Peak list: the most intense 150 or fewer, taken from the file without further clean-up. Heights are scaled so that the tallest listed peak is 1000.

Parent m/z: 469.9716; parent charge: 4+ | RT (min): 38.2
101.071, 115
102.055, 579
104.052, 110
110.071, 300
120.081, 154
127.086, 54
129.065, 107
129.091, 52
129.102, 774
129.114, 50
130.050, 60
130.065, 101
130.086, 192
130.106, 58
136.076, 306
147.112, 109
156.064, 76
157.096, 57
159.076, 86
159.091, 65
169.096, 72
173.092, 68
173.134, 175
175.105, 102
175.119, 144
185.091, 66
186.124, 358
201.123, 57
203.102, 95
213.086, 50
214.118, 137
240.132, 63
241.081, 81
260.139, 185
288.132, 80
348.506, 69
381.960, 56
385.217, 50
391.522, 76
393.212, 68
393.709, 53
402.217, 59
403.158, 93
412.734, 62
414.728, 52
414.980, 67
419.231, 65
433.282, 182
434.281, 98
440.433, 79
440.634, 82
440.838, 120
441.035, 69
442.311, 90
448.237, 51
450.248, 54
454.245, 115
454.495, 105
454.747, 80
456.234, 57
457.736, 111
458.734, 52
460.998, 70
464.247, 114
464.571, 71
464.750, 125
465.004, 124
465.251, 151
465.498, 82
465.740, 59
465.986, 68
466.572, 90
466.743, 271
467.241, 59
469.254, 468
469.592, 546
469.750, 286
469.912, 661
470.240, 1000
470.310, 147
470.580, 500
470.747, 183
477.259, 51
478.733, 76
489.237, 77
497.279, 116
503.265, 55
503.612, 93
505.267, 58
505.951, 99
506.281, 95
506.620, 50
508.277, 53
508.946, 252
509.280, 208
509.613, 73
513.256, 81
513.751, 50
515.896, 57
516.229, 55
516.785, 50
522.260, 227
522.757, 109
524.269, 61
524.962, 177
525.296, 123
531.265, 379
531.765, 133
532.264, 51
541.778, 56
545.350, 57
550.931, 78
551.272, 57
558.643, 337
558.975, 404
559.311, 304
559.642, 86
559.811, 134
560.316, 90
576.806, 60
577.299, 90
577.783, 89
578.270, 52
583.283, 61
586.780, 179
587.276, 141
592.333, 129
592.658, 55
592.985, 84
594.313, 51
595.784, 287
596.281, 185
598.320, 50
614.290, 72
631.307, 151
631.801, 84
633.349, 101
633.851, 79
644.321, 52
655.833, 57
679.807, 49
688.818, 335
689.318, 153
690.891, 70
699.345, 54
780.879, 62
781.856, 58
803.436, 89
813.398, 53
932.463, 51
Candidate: NVTWDAEEEEENKKR 99%
Mods: none; Chemical formula: C78H121N23O31; Monoisotopic mass: 1875.8599 Da; Share of listed intensity explained: 23%; Backbone bonds with an ion: 10 of 14; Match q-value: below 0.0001; Residues the ladder does not order: N1-V2, N12-K14
Peaks accounted for: imm E = 102.055, imm R = 129.114, imm W = 159.091, y1 = 175.119, a2 = 186.124, b2 = 214.118, y6-H2O 2+ = 393.212, y6-H2O 2+ iso1 = 393.709, y6 2+ = 402.217, int. TWD = 403.158, y7-H2O 2+ = 457.736, y7 2+ = 466.743, y7 2+ iso1 = 467.241, y8-H2O 2+ = 522.260, y8-H2O 2+ iso1 = 522.757, y8 2+ = 531.265, y8 2+ iso1 = 531.765, y8 2+ iso2 = 532.264, y4 = 545.350, y9-H2O 2+ = 586.780, y9-H2O 2+ iso1 = 587.276, y9 2+ = 595.784, y9 2+ iso1 = 596.281, y10 2+ = 631.307, y11-H2O 2+ = 679.807, y11 2+ = 688.818, y11 2+ iso1 = 689.318, y12 2+ = 781.856, y6 = 803.436

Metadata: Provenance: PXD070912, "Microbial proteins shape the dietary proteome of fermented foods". The sample: material: tempeh; extract: SDS lysate, S-Trap tryptic peptides. Protease for the digest: trypsin. The spectra come from Orbitrap Exploris 480, and fragmentation was by HCD.